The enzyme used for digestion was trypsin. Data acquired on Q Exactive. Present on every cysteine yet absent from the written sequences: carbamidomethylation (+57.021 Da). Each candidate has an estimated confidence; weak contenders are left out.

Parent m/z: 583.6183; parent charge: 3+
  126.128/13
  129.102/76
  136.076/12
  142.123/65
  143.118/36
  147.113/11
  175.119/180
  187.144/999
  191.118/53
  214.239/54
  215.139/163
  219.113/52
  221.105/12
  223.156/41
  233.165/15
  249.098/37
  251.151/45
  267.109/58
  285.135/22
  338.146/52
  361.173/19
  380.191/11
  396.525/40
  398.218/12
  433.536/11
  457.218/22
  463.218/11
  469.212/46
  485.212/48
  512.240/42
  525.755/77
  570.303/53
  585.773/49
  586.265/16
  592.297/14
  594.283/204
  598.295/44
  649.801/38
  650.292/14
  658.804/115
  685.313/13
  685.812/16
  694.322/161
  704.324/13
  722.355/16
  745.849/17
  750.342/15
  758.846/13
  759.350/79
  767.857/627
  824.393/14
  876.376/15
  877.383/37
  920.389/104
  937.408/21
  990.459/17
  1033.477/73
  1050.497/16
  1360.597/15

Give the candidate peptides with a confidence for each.
TIFAEHLSEECTRR, probability 99%

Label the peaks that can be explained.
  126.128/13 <n/a>
  129.102/76 <n/a>
  136.076/12 <n/a>
  142.123/65 <n/a>
  143.118/36 <n/a>
  147.113/11 <n/a>
  175.119/180 <y1>
  187.144/999 <a2>
  191.118/53 <FA-CO internal>
  214.239/54 <n/a>
  215.139/163 <b2>
  219.113/52 <FA internal>
  221.105/12 <n/a>
  223.156/41 <HL-CO internal>
  233.165/15 <n/a>
  249.098/37 <EH-H2O internal>
  251.151/45 <HL internal>
  267.109/58 <EH internal>
  285.135/22 <n/a>
  338.146/52 <AEH internal>
  361.173/19 <y5++>
  380.191/11 <EHL internal>
  396.525/40 <n/a>
  398.218/12 <n/a>
  433.536/11 <n/a>
  457.218/22 <n/a>
  463.218/11 <y11+++>
  469.212/46 <y7++>
  485.212/48 <FAEH internal>
  512.240/42 <y12+++>
  525.755/77 <y8++>
  570.303/53 <n/a>
  585.773/49 <y9-NH3++>
  586.265/16 <n/a>
  592.297/14 <y4>
  594.283/204 <y9++>
  598.295/44 <n/a>
  649.801/38 <y10-H2O++>
  650.292/14 <b11-H2O++>
  658.804/115 <y10++>
  685.313/13 <y11-H2O++>
  685.812/16 <y11-NH3++>
  694.322/161 <y11++>
  704.324/13 <n/a>
  722.355/16 <n/a>
  745.849/17 <n/a>
  750.342/15 <n/a>
  758.846/13 <y12-H2O++>
  759.350/79 <y12-NH3++>
  767.857/627 <y12++>
  824.393/14 <y13++>
  876.376/15 <n/a>
  877.383/37 <n/a>
  920.389/104 <y7-NH3>
  937.408/21 <y7>
  990.459/17 <n/a>
  1033.477/73 <y8-NH3>
  1050.497/16 <y8>
  1360.597/15 <n/a>